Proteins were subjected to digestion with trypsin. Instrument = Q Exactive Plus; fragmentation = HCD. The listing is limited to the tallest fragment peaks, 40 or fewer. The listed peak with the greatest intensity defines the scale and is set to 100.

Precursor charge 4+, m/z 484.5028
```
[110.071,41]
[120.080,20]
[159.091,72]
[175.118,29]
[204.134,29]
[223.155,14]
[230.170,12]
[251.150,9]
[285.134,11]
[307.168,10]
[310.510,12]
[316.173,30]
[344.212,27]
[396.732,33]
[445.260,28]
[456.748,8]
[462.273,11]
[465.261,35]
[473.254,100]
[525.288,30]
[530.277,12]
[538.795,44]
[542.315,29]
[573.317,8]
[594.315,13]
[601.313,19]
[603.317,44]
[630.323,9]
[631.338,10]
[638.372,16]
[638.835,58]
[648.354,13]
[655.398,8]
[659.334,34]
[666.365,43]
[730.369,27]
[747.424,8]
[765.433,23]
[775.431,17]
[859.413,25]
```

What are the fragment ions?
b2 (473.254); imm(W) (159.091); y10++ (638.835); y8++ (538.795); y9++ (603.317); imm(H) (110.071); y7++ (465.261); b3 (659.334); y6++ (396.732); y4-NH3 (525.288); y4 (542.315); y1 (175.118); y3 (445.260); b4 (730.369); b1 (344.212); b5 (859.413); imm(F) (120.080); y6-NH3 (775.431); y5-NH3 (638.372); internal-HI-CO (223.155); y9-H2O++ (594.315); y7+++ (310.510); tag ion (230.170); y8-NH3++ (530.277); internal-FH (285.134); a3 (631.338); y10-NH3++ (630.323); internal-HI (251.150); y5 (655.398); y7-NH3++ (456.748)

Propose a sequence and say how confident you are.
(+229.16)-NEWAEFHHIPNRR
Confidence: 0.99